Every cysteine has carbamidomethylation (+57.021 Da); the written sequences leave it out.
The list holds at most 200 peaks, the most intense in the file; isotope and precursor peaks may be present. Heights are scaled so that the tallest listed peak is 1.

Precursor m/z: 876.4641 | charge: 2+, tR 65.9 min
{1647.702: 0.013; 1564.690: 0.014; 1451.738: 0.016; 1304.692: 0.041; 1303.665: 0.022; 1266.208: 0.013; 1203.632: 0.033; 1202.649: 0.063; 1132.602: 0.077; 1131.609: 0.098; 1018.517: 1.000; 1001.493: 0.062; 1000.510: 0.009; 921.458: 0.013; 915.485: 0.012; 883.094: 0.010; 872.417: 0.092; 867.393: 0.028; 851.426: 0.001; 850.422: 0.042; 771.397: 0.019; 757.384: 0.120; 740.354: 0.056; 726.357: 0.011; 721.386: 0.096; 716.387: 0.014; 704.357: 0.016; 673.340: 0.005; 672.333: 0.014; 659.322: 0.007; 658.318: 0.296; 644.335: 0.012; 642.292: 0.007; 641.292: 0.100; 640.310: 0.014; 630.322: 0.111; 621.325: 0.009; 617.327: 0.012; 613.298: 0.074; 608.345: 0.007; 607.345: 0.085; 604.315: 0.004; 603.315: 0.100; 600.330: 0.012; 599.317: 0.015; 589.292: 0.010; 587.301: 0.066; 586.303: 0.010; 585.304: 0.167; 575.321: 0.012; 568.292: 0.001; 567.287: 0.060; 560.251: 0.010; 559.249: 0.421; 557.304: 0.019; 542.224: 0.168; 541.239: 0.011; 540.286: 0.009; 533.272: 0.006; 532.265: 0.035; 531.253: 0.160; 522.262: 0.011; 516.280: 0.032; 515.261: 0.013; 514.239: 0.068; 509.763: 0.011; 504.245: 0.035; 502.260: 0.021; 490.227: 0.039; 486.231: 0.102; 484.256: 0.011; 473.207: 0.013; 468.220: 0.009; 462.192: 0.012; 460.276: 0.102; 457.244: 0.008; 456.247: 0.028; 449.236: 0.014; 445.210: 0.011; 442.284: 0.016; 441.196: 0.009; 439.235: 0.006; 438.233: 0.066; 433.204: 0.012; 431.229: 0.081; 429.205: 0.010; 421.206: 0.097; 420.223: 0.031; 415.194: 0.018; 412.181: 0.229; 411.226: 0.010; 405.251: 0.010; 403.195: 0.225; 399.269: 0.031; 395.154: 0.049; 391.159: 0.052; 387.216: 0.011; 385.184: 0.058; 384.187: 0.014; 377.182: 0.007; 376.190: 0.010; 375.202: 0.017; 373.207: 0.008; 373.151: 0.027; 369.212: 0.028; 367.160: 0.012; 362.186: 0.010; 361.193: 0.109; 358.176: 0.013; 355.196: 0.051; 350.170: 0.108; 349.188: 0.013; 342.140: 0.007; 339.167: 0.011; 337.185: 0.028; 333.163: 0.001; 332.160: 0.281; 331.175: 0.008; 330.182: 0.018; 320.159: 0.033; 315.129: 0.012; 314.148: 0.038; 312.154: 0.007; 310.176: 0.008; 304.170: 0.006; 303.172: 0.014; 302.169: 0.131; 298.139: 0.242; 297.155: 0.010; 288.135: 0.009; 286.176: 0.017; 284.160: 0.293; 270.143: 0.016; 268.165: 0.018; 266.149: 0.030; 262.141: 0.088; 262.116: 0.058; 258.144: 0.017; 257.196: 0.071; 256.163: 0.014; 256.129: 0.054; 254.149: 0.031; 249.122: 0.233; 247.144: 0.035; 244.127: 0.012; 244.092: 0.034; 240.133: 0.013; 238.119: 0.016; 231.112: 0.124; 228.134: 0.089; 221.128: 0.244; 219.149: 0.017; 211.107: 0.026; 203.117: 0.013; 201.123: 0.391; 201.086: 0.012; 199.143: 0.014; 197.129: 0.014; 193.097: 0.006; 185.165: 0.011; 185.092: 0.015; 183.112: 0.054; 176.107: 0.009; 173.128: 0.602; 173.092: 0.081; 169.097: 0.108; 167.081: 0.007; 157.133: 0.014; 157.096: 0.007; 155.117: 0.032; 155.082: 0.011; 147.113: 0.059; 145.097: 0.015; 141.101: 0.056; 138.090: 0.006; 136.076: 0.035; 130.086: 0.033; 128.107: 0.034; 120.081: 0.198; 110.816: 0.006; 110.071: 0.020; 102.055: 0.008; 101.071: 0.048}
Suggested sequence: TVTFTAIPAENFVVDK
Estimated confidence: high, 99%
Chemical formula: C81H126N18O25 | Monoisotopic mass: 1750.9142 Da | Error: -0.3 ppm | Share of listed intensity explained: 55% | Cleavages seen: 13 of 15 | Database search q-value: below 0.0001 | Observed mass: 1750.914 Da | Residues the ladder does not order: T1-V2
Fragment matches:
102.06,Imm-E
120.08,Imm-F
130.09,y1-NH3+
147.11,y1+
173.13,a2+
183.11,b2-H2O+
201.12,b2+
244.13,y2-H2O+
262.14,y2+
268.17,int TAI-H2O
284.16,b3-H2O+
286.18,int TAI
298.14,int PAE
302.17,b3+
303.17,b3+ isotope
315.13,int AEN
320.16,int FTA
332.16,int TFT-H2O
333.16,int TFT-H2O isotope
350.17,int TFT
373.15,int ENF-H2O
391.16,int ENF
411.23,int IPAE
412.18,int PAEN
421.21,int TFTA
431.23,b4-H2O+
449.24,b4+
460.28,y4+
490.23,int ENFV
509.76,y9++
557.30,y10-H2O++
559.25,int PAENF
560.25,int PAENF isotope
603.32,b6-H2O+
604.32,b6-H2O+ isotope
607.35,y5+
608.35,y5+ isotope
621.33,b6+
658.32,int PAENFV
659.32,int PAENFV isotope
704.36,y6-NH3+
716.39,b7-H2O+
721.39,y6+
850.42,y7+
851.43,y7+ isotope
921.46,y8+
1000.51,y9-H2O+
1001.49,y9-NH3+
1018.52,y9+
1131.61,y10+
1202.65,y11+
1303.67,y12+

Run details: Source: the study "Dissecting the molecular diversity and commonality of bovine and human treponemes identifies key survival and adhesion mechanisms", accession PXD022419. Conditions of this sample: material: cell pellet. Proteins were cut into peptides with trypsin. Instrument of acquisition: Q Exactive.